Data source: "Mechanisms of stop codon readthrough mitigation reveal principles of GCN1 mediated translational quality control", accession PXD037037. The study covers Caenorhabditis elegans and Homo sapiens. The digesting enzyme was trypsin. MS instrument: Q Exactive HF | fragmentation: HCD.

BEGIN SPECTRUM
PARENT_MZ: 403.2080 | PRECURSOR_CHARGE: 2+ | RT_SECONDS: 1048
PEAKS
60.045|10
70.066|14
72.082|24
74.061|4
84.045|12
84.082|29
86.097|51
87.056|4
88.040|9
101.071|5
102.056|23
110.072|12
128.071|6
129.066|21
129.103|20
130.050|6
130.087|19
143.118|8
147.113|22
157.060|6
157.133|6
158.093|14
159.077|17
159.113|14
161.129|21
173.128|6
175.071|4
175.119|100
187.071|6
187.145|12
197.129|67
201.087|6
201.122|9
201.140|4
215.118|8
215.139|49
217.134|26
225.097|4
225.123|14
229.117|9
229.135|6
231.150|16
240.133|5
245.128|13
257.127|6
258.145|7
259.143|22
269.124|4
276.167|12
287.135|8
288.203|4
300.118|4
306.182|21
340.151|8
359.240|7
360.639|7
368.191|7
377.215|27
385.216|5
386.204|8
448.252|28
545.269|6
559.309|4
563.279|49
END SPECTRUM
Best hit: EIDATTR (prob. 0.99)
Modified residues: none | Chemical formula: C32H56N10O14 | Calculated mass: 804.3977 Da | Error: +4.6 ppm | Share of listed intensity explained: 47% | Cleavages seen: 5 of 6 | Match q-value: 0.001 | Organism: Caenorhabditis elegans | Precursor neutral mass: 804.401 Da
Peaks accounted for: 74.061 = immonium T, 84.045 = immonium E-18, 86.097 = immonium L/I, 88.040 = immonium D, 102.056 = a1, 158.093 = y1-17, 159.077 = internal DA-28, 175.119 = y1, 187.071 = internal DA, 201.122 = internal ID-28, 215.139 = a2, 225.123 = b2-18, 229.117 = internal ID, 259.143 = y2-17, 276.167 = y2, 340.151 = b3-18, 377.215 = y3, 448.252 = y4, 545.269 = y5-18, 563.279 = y5